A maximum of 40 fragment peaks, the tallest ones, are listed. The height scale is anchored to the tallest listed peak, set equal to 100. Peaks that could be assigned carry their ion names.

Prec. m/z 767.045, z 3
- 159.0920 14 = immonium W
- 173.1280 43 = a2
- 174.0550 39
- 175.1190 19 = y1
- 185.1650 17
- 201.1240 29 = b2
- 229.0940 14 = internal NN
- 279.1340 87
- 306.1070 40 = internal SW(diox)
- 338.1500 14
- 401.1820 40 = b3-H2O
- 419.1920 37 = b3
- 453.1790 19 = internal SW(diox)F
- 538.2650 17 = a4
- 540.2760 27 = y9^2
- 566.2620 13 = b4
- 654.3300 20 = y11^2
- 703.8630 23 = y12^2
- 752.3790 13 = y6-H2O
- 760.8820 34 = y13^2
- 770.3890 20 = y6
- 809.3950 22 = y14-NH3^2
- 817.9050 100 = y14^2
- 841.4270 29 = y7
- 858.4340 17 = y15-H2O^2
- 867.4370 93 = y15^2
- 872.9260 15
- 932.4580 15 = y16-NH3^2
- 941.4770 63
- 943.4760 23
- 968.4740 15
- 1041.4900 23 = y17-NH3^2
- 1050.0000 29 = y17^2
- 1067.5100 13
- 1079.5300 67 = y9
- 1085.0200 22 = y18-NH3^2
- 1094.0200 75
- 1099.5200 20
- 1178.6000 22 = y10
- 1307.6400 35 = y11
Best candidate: ISW(diox)FVNNVEVHTAQTQTHR (very likely)
Mods: dioxidation on W3
Calculated monoisotopic mass: 2298.1141 Da
Intensity explained: 70%
Bond coverage: 12 of 18
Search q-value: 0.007

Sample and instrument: Biological source: Mus musculus. Sample conditions: material: brain. Cleavage enzyme: trypsin. What were the spectra measured on? Q Exactive.